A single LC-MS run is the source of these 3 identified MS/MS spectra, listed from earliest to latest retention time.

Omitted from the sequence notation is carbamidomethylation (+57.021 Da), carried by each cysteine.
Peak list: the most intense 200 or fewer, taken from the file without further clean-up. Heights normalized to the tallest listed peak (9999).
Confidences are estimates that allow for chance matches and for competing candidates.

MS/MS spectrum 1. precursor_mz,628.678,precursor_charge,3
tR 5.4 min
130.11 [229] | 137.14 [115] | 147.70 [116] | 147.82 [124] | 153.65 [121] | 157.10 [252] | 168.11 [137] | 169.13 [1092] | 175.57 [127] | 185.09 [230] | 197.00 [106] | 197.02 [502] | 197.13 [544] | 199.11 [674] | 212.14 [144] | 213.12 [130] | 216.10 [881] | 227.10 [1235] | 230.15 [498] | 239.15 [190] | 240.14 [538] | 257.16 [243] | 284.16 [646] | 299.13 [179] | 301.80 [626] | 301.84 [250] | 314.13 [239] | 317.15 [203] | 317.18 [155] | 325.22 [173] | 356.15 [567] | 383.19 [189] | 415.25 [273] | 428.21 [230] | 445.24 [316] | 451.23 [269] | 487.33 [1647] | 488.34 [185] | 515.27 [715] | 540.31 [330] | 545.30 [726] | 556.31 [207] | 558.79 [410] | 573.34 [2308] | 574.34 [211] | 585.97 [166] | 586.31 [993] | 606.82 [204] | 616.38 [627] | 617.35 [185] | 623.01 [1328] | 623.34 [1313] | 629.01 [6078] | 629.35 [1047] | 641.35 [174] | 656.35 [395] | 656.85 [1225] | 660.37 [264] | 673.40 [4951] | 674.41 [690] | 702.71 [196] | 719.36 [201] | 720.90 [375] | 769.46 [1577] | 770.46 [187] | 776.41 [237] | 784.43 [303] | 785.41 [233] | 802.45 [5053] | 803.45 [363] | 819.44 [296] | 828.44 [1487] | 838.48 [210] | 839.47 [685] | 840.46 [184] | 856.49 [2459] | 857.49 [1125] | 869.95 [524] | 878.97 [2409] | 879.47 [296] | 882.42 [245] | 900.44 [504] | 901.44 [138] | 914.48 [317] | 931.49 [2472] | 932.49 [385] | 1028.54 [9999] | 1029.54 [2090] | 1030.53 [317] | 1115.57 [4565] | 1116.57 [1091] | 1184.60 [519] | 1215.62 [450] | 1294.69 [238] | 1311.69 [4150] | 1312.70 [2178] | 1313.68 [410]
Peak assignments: 487.33 is y4, 616.38 is y5 +E, 673.40 is y6 +G, 802.45 is y7 +E, 931.49 is y8 +E, 1028.54 is y9 +P, 1115.57 is y10 +S, 1311.69 is y12 +PV, 656.35 is y12(2+), 784.43 is y14(2+) +QK, 230.15 is b2 +KT, 317.18 is b3 +S, 445.24 is b4 +Q, 573.34 is b5 +K, 769.46 is b7 +PV, 856.49 is b8 +S, 785.41 is y7-NH3, 869.95 is y16-NH3(2+), 212.14 is b2-H2O, 213.12 is b2-NH3, 428.21 is b4-NH3, 556.31 is b5-NH3, 838.48 is b8-H2O, 839.47 is b8-NH3, 623.01 is p-NH3(3+), 157.10 is internal SP-CO, 169.13 is internal PV-CO, 185.09 is internal SP, 197.13 is internal PV, 199.11 is internal PE-CO, 216.10 is internal SQ, 227.10 is internal PE, 257.16 is internal QK, 284.16 is internal PVS, 299.13 is internal TSQ-H2O, 314.13 is internal SPE, 317.15 is internal TSQ, 325.22 is internal KPV, 356.15 is internal PEE, 488.34 is y4 13C, 574.34 is b5 13C, 674.41 is y6 13C, 770.46 is b7 13C, 803.45 is y7 13C, 857.49 is b8 13C, 932.49 is y8 13C, 1029.54 is y9 13C, 1116.57 is y10 13C, 1312.70 is y12 13C
Candidates: {"KTSQKPVSPEEGEALRK": "99%"}

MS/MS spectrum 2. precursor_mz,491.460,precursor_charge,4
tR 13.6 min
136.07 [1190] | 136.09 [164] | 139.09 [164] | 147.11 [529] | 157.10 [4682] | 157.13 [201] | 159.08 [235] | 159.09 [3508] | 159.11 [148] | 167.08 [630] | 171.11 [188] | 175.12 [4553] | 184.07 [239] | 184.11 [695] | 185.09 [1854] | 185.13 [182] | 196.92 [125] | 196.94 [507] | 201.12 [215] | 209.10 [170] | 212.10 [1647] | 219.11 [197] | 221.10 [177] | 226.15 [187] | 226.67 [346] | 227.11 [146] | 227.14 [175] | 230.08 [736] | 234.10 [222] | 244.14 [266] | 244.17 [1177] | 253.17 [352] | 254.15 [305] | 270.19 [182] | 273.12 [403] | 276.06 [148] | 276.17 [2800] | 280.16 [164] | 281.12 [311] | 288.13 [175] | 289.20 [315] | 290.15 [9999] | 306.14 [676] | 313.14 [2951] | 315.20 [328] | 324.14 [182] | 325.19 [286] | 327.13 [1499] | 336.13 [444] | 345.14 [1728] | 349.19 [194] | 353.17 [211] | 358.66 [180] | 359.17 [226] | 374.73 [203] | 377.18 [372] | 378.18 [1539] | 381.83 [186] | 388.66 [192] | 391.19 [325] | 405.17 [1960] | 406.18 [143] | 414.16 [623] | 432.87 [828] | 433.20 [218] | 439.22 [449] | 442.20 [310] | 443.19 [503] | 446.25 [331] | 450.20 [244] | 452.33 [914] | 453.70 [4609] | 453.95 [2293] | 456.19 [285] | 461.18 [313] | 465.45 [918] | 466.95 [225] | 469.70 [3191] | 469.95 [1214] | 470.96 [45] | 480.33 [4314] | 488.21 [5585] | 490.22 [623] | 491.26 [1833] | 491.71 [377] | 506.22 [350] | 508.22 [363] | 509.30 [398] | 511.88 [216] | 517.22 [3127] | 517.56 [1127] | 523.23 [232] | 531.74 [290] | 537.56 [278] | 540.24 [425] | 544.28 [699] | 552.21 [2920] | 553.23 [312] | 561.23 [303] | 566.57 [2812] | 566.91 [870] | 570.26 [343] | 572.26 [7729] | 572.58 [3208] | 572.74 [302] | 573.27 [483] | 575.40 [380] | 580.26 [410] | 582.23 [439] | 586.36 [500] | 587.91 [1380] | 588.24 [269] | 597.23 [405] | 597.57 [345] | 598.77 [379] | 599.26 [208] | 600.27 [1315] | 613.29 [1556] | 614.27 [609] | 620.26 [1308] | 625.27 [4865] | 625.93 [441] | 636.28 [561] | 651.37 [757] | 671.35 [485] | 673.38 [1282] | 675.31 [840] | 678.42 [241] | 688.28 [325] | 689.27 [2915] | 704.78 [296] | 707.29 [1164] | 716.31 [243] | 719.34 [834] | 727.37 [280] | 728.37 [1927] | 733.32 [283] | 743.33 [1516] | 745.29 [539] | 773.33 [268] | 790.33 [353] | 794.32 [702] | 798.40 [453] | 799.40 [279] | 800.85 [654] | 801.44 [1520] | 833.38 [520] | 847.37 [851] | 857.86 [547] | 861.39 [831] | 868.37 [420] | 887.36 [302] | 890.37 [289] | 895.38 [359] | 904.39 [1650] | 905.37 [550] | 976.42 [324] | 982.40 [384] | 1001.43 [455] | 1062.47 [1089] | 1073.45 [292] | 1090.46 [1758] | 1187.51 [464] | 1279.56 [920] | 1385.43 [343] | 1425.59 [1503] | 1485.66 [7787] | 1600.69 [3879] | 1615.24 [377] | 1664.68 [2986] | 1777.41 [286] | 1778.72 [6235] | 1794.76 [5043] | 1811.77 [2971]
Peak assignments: 175.12 is y1 +R, 290.15 is y2 +D, 405.17 is y3 +D, 552.21 is y4 +M(+15.99), 689.27 is y5 +H, 345.14 is y5(2+), 381.83 is y9(3+), 488.21 is y11(3+) +RY, 517.22 is y12(3+) +S, 1664.68 is y13 +D, 1778.72 is y14 +N, 625.93 is y15(3+) +P, 469.70 is y15(4+), 185.09 is b2 +SP, 414.16 is b4 +ND, 273.12 is y2-NH3, 625.27 is y5-CH4SO, 313.14 is y5-CH4SO(2+), 336.13 is y5-H2O(2+), 868.37 is y7-CH4SO, 1485.66 is y12-CH4SO, 1600.69 is y13-CH4SO, 1811.77 is y15-CH4SO, 167.08 is b2-H2O, 281.12 is b3-H2O, 450.20 is b8-H2O(2+), 157.10 is a2, 327.13 is internal PND, 359.17 is internal DSR, 570.26 is internal PNDSR, 733.32 is internal PNDSRY, 159.09 is immonium W, 406.18 is y3 13C, 469.95 is y15(4+) 13C, 517.56 is y12(3+) 13C
Candidates: {"SPNDSRYPNGWHM(+15.99)DDR": "99%"}

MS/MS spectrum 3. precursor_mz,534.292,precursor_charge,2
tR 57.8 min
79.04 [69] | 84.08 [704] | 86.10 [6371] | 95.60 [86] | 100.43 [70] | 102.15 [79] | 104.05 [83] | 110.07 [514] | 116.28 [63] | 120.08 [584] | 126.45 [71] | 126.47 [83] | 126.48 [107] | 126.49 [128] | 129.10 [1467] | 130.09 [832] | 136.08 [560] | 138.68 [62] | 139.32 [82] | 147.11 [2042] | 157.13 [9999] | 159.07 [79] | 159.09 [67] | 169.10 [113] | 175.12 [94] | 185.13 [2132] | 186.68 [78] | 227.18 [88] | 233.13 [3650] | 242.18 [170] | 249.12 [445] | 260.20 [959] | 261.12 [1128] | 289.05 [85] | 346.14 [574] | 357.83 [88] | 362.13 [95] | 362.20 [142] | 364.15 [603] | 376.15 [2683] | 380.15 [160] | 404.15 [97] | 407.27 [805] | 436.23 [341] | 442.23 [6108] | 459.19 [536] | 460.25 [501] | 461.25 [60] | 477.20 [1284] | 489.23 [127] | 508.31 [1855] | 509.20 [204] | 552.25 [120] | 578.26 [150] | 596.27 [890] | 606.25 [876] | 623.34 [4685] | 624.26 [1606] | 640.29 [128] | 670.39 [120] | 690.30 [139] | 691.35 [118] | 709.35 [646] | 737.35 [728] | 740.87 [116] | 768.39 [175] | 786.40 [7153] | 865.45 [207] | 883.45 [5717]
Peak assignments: 147.11 is y1 +K, 260.20 is y2 +L, 407.27 is y3 +F, 508.31 is y4 +T, 623.34 is y5 +D, 786.40 is y6 +Y, 883.45 is y7 +P, 442.23 is y7(2+), 185.13 is b2 +AL, 129.10 is y1-H2O, 130.09 is y1-NH3, 242.18 is y2-H2O, 768.39 is y6-H2O, 865.45 is y7-H2O, 157.13 is a2, 233.13 is internal PY-CO, 249.12 is internal TF, 261.12 is internal PY, 346.14 is internal DTF-H2O, 362.13 is internal YDT-H2O, 362.20 is internal TFL, 364.15 is internal DTF, 376.15 is internal PYD, 380.15 is internal YDT, 477.20 is internal PYDT, 624.26 is internal PYDTF, 737.35 is internal PYDTFL, 84.08 is immonium K-NH3, 86.10 is immonium L/I, 120.08 is immonium F, 136.08 is immonium Y
Candidates: {"ALPYDTFLK": "99%"}

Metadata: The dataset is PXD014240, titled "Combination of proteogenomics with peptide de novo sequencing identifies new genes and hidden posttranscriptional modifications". Source organism: Sordaria macrospora. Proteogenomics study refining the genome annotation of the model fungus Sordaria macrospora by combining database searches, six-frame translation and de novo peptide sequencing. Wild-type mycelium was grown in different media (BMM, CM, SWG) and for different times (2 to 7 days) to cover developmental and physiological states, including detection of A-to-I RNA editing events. Recorded for this sample: strain: R19027 (wild type); genotype: wild type; genome: PRJNA391581; material: mycelium; time: 7 days; medium: BMM liquid medium; method: trypsin digestion, pH 8. The proteins underwent trypsin digestion.